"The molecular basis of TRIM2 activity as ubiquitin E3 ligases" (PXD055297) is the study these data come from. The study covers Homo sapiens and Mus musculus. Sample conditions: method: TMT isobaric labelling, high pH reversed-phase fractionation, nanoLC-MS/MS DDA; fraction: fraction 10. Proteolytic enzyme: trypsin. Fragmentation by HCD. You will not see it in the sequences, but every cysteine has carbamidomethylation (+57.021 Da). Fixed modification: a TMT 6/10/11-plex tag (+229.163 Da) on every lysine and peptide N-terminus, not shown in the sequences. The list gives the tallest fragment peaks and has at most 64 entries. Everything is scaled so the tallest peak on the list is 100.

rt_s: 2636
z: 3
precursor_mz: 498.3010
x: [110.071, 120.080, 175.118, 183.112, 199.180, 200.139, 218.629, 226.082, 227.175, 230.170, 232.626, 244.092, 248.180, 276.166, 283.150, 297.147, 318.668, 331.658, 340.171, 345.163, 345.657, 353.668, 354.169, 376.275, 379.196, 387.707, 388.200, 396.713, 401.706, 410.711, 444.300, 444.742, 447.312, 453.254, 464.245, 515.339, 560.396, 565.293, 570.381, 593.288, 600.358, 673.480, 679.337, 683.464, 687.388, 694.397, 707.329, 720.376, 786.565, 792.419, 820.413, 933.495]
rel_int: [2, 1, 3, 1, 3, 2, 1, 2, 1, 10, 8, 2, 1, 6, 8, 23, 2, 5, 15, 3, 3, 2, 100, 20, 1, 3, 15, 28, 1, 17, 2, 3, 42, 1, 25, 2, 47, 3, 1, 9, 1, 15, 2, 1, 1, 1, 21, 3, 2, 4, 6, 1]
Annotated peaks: 376.275 y1 +K, 447.312 y2 +A, 560.396 y3 +I, 673.480 y4 +I, 786.565 y5 +I, 464.245 b2 +D[Dehydrated]H, 232.626 b2 2+, 593.288 b3 +E, 297.147 b3 2+, 707.329 b4 +N, 354.169 b4 2+, 820.413 b5 +I, 410.711 b5 2+, 933.495 b6 +I, 345.163 b4-H2O 2+, 345.657 b4-NH3 2+, 401.706 b5-H2O 2+, 565.293 a3, 679.337 a4, 792.419 a5, 199.180 int II-CO, 226.082 int EN-H2O, 227.175 int II, 244.092 int EN, 110.071 imm(H), 230.170 intact tag
Leading candidate: D[Dehydrated]HENIIIAK (fairly confident, 90%)
Chemical formula: C62[13C]8H115N15[15N]2O18
Mass error: -0.2 ppm
Matched intensity: 77%
Source protein: Protein disulfide-isomerase (P4hb, P09103)
Residues: 418-426